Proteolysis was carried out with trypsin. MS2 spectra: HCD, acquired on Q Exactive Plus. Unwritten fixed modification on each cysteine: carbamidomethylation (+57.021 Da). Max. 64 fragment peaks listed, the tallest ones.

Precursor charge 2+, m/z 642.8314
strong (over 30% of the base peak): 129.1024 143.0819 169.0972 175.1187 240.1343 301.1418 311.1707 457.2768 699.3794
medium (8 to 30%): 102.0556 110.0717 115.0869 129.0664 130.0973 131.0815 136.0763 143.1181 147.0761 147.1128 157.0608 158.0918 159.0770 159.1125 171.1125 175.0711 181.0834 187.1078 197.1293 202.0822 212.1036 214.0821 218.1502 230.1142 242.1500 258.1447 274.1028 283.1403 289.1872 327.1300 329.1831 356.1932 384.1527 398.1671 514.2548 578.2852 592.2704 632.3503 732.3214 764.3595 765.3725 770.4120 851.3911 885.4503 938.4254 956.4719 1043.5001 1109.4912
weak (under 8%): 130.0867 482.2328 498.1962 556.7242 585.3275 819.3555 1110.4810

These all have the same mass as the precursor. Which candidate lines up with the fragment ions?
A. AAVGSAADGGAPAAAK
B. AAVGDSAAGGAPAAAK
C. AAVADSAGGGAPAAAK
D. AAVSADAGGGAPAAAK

Select D (AAVSADAGGGAPAAAK). Matched b and y ion counts: 8 for A, 8 for B, 10 for C and 13 for D.

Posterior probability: 99%
Annotation: {"457.2768": "y5", "129.1024": "y1-H2O", "699.3794": "y9", "240.1343": "internal APA", "311.1707": "b4-H2O", "143.0819": "b2", "885.4503": "y11", "770.4120": "y10", "329.1831": "b4", "115.0869": "a2", "242.1500": "b3", "283.1403": "internal GGAP", "1043.5001": "y13", "147.1128": "y1", "289.1872": "y3", "274.1028": "internal SAD", "956.4719": "y12", "218.1502": "y2", "258.1447": "internal AVS", "585.3275": "y7", "130.0867": "y1-NH3"}